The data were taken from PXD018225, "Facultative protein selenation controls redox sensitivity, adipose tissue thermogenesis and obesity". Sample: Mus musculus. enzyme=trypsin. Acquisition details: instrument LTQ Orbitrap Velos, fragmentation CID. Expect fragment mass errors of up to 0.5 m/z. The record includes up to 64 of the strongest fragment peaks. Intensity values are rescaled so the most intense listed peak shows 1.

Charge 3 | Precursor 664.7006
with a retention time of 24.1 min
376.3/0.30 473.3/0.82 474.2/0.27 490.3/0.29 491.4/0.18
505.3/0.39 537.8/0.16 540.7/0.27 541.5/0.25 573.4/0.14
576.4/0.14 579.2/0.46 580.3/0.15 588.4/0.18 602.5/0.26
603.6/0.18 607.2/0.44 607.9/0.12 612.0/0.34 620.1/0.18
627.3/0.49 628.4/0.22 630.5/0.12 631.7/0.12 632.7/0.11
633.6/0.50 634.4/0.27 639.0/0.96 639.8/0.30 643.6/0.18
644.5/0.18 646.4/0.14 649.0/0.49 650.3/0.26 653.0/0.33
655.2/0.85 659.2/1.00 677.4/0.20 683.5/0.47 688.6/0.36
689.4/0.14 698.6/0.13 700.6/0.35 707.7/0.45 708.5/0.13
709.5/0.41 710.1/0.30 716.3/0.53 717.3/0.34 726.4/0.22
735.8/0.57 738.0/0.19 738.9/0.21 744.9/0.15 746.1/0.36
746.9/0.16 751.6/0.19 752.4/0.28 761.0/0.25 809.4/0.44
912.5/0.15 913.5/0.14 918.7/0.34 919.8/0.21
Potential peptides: {"(+229.16)-YADHPPAVWVHNK(+229.16)": "99%"}
Modifications: a TMT 6/10/11-plex tag on the N-terminus and a TMT 6/10/11-plex tag on K13
Monoisotopic mass: 1991.0783 Da
Mass error: +0.8 ppm
Backbone bonds with an ion: 7 of 12
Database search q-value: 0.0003
Source protein: Oxidoreductase NAD-binding domain-containing protein 1 (Oxnad1, Q8VE38)
Species: Mus musculus
Ions assigned: 639.0 -> y9^2+, 716.3 -> b4, 627.3 -> y3, 683.5 -> b10^2+, 579.2 -> b3, 707.7 -> y10^2+, 809.4 -> b12^2+, 376.3 -> y1, 490.3 -> y2, 540.7 -> b8^2+, 726.4 -> y4, 628.4 -> y3 isotope, 912.5 -> y5, 580.3 -> b3 isotope